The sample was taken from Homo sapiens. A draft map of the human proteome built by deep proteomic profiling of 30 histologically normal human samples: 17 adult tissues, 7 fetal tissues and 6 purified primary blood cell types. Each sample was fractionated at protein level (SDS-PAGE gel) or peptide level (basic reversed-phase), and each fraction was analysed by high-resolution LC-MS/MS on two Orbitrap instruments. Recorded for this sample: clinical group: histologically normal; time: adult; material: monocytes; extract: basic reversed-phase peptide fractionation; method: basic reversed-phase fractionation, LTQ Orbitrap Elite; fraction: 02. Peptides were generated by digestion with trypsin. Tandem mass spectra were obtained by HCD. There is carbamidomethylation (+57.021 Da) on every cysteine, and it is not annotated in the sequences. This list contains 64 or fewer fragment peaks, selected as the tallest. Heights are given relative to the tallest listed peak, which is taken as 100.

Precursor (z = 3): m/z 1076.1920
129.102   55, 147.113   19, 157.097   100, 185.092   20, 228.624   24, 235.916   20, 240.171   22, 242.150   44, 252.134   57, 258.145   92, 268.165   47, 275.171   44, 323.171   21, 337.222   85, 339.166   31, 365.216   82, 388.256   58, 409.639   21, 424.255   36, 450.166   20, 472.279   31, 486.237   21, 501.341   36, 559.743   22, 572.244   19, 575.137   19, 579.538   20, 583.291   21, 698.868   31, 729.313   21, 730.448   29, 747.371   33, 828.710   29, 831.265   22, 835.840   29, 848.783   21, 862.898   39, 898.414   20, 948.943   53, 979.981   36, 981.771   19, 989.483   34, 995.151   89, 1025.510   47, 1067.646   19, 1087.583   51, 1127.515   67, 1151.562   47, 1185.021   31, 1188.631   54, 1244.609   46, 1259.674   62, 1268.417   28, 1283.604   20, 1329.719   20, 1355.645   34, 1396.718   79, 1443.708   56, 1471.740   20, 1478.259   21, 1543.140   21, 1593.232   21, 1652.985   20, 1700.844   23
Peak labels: 147.113 -> y1 +K | 275.171 -> y2 +Q | 388.256 -> y3 +L | 501.341 -> y4 +L | 730.448 -> y6 +QT | 1087.583 -> y11 | 1188.631 -> y12 +T | 1259.674 -> y13 +A | 1396.718 -> y14 +H | 698.868 -> y14++ | 979.981 -> y19++ | 1151.562 -> y22++ +LDD | 1244.609 -> y24++ +SV | 1443.708 -> y28++ | 995.151 -> y29+++ +P | 157.097 -> b1 +[+43.0058]-L | 1127.515 -> b22++ | 258.145 -> y2-NH3 | 323.171 -> b3-H2O | 129.102 -> a1 | 185.092 -> int(SP) | 242.150 -> int(LQ) | 252.134 -> int(PPG) | 268.165 -> int(PGI) | 339.166 -> int(SPPG) | 486.237 -> int(PGIMS) | 583.291 -> int(PPGIMS)
Interpretation: [+43.0058]-LSPPGIMSVLDDVCATMHATGGGADQTLLQK
Confidence: 99%
Chemical formula: C135H224N38O47S3
Theoretical neutral mass: 3225.5468 Da
Error: +2.3 ppm
Bonds covered: 16 of 30
From protein: Unconventional myosin-If (MYO1F, O00160)
Residues: 452-482
Species: Homo sapiens
Observed mass: 3225.554 Da
Order taken from the database: P4-M7, S8-V9, L10-D12, V13-M17, G23-D25, Q26-T27